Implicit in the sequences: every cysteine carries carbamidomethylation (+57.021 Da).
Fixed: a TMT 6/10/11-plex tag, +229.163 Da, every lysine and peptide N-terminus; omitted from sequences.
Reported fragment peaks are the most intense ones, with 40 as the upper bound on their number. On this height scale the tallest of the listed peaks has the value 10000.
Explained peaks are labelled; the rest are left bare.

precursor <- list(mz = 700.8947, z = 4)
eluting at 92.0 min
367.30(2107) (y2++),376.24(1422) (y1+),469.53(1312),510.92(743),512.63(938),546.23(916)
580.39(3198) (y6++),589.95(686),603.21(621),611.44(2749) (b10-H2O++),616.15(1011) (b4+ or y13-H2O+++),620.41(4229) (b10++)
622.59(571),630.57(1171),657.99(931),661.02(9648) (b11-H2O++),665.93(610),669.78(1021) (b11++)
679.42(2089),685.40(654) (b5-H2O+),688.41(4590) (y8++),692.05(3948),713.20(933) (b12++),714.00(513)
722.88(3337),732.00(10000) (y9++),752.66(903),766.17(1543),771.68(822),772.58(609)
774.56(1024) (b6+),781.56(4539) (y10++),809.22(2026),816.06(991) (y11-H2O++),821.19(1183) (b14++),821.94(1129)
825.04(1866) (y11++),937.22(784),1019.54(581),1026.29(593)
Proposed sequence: SSLVSAYSQSVSDTPESIKK
How sure: very strong, 99%
Calculated mass: 2799.5474 Da
Mass error: +0.8 ppm
Explained intensity: 65%
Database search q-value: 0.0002
From protein: Double zinc ribbon and ankyrin repeat-containing protein 1 (Dzank1, Q8C008)
Residues: 593-612
Neutral mass: 2799.550 Da

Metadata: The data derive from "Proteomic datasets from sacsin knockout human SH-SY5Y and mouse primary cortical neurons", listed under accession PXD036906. The sample was obtained from Mus musculus. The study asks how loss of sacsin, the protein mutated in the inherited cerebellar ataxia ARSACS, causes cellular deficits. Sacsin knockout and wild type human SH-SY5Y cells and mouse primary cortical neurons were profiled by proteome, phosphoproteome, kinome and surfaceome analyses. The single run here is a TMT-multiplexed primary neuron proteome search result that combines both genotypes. Cleaved with trypsin. Fragmentation = CID. Fragments were measured at unit resolution, so match them within 0.5 m/z.